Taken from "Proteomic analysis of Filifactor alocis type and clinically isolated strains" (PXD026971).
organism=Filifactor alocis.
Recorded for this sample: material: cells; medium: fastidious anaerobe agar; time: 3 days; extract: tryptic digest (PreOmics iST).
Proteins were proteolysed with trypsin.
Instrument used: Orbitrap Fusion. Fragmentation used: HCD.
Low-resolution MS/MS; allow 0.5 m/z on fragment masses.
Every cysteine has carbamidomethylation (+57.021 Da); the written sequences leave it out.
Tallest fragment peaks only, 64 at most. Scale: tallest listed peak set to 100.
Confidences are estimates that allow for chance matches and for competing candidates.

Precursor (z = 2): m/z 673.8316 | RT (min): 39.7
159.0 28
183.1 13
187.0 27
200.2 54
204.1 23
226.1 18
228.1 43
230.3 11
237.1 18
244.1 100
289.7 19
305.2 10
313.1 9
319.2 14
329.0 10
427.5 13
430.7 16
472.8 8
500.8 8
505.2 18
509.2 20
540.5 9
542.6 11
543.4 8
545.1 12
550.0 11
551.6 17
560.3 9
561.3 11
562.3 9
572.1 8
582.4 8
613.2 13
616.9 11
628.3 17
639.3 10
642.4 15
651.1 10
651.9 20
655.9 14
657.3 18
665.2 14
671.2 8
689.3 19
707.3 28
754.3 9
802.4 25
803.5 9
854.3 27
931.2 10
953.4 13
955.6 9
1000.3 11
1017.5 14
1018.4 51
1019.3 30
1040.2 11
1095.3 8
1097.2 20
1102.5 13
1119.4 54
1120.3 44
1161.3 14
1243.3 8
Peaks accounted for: 1018.4 is y8, 1119.4 is y9 +T, 560.3 is y9++, 616.9 is y10++ +L, 228.1 is b2 +NL, 657.3 is b6-NH3, 200.2 is a2, 545.1 is b5 or y4, 802.4 is y6 or b7, 931.2 is b8 or y7, 1019.3 is y8 isotope, 1120.3 is y9 isotope
First choice: NLTSEEQEQLR
Estimated confidence: confident
Modified residues: none
Formula: C54H91N17O23
Calculated mass: 1345.6474 Da
Mass error: +0.9 ppm
Neutral mass: 1345.649 Da